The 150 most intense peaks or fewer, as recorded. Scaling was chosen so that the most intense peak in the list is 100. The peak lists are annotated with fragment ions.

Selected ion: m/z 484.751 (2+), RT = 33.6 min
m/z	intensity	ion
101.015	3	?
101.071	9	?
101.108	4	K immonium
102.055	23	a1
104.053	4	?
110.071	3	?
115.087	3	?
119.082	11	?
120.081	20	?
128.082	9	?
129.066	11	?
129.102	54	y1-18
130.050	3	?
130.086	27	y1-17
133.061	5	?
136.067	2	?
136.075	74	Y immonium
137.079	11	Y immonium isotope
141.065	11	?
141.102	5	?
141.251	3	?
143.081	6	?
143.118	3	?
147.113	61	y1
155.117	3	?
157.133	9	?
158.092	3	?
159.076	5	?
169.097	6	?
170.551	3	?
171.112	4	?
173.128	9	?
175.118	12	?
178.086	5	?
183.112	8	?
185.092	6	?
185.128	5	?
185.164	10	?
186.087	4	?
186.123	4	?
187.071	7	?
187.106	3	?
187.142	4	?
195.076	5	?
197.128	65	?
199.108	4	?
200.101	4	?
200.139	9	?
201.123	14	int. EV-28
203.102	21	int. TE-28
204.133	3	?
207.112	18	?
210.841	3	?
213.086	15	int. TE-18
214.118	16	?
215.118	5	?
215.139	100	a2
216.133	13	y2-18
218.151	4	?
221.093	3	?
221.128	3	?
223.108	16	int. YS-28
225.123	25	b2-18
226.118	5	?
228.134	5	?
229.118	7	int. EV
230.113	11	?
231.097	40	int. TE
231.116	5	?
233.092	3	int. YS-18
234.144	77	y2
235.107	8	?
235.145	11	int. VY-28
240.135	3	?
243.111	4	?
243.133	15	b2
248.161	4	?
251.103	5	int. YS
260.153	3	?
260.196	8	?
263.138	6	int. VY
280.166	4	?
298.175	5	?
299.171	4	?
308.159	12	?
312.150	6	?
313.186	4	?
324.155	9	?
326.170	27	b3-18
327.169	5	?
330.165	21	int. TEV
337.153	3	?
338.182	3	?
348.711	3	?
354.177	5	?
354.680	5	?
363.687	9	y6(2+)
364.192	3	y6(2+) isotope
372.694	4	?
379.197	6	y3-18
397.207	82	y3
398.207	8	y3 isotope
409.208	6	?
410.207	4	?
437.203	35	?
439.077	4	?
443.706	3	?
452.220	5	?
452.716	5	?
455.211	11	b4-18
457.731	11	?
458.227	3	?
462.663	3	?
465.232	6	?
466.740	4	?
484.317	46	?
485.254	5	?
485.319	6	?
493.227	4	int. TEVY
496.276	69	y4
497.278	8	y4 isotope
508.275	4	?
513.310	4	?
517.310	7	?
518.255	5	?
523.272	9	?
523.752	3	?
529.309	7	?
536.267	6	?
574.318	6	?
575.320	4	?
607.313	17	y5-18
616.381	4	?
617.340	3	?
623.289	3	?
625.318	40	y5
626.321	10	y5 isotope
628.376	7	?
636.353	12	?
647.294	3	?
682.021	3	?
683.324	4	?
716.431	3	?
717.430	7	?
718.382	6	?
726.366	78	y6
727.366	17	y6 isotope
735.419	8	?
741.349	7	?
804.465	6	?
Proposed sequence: ELTEVYSK
Probability: 0.99
Mods: none
Molecular formula: C43H69N9O16
Theoretical neutral mass: 967.4862 Da
Backbone bonds with an ion: 6 of 7
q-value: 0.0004
Measured neutral mass: 967.487 Da
Order not shown by the fragments: E1-L2

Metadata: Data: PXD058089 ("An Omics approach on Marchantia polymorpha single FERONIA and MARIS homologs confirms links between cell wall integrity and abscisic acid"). The sample was taken from Marchantia polymorpha. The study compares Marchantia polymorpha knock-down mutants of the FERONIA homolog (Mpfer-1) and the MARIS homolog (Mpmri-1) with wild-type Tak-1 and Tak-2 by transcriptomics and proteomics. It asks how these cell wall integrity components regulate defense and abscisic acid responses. Proteins were cut into peptides with trypsin. Instrument used: Q Exactive Plus. Fragmentation used: HCD.